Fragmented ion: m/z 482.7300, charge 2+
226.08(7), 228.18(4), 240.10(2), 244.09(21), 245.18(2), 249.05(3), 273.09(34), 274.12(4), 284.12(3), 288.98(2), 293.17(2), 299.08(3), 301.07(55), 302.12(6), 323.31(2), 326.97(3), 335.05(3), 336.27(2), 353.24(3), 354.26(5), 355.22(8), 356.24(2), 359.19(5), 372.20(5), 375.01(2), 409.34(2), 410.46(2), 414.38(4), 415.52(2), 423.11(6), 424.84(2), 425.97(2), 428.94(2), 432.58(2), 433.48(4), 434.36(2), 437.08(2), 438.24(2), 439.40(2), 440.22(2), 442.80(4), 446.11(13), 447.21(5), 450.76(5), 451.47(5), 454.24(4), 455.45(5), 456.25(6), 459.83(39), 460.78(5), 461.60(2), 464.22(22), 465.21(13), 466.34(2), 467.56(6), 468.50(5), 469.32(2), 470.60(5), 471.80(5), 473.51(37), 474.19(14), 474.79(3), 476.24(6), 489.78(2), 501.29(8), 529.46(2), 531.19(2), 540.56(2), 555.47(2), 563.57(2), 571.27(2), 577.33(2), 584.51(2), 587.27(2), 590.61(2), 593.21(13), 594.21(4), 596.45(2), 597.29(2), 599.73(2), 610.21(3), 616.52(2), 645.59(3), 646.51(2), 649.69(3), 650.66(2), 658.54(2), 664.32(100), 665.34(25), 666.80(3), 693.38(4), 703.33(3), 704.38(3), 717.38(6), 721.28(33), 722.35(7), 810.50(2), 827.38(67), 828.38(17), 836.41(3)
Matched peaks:
m/z 244.09: y2
m/z 273.09: a2
m/z 301.07: b2
m/z 355.22: y3-NH3
m/z 356.24: y3-NH3 isotope
m/z 372.20: y3
m/z 446.11: b3-H2O
m/z 447.21: b3-H2O isotope
m/z 464.22: b3
m/z 473.51: parent-H2O++
m/z 501.29: y4
m/z 593.21: b4
m/z 594.21: b4 isotope
m/z 664.32: y5
m/z 665.34: y5 isotope
m/z 703.33: b5-H2O
m/z 721.28: b5
m/z 722.35: b5 isotope
m/z 827.38: y6
m/z 828.38: y6 isotope
ID: HYYEQPK (firm, 99%)
Elemental formula: C45H61N11O13; Mass error: +0.4 ppm; Cleavages seen: 5 of 6; Protein: Coproporphyrin III ferrochelatase (cpfC, P64124); Organism: Staphylococcus aureus; Neutral mass: 963.445 Da

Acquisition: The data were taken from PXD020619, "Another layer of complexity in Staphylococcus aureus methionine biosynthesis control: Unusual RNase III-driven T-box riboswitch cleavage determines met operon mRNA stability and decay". Source species: Staphylococcus aureus subsp. aureus str. Newman. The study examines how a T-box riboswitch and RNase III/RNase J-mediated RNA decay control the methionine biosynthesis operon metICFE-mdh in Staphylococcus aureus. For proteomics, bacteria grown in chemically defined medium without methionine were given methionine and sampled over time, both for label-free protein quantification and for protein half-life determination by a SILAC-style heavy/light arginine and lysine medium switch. The digest was prepared with trypsin. These are CID spectra. Low-resolution MS/MS; allow 0.5 m/z on fragment masses.